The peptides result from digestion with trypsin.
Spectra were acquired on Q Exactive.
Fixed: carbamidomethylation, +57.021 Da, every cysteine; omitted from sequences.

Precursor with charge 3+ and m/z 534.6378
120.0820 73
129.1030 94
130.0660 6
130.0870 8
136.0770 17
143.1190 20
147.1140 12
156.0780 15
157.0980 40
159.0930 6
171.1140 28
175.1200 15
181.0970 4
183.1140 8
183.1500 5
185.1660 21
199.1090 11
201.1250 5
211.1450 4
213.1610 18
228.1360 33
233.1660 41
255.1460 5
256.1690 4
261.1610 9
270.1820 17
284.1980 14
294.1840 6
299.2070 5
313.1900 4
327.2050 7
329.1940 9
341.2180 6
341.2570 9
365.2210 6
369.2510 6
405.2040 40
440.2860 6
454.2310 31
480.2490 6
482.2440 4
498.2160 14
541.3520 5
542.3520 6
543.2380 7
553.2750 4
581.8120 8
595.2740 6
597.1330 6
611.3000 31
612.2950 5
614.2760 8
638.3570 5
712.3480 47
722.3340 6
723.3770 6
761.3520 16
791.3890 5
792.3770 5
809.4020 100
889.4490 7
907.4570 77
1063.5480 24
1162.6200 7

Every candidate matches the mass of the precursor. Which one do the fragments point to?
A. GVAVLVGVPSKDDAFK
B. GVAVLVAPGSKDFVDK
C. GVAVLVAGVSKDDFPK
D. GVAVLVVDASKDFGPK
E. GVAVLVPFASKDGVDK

Choice A, GVAVLVGVPSKDDAFK. A count of matched b and y ions gives 17 for A, 9 for B, 9 for C, 9 for D and 9 for E.

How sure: 0.99
Fragment assignments:
120.0820  immonium F
129.1030  a2
130.0870  y1-17
143.1190  VA-28 internal
147.1140  y1
157.0980  b2
171.1140  VA internal
183.1140  y3^2
185.1660  VL-28 internal
213.1610  VL internal
228.1360  b3
256.1690  VGV internal
270.1820  VAV internal
284.1980  AVL internal
294.1840  y2
313.1900  PSK internal
327.2050  b4
365.2210  y3
369.2510  VLVG internal
440.2860  b5
454.2310  y8^2
480.2490  y4
581.8120  y11^2
595.2740  y5
638.3570  y12^2
723.3770  y6
889.4490  y8-18
907.4570  y8
1063.5480  y10
1162.6200  y11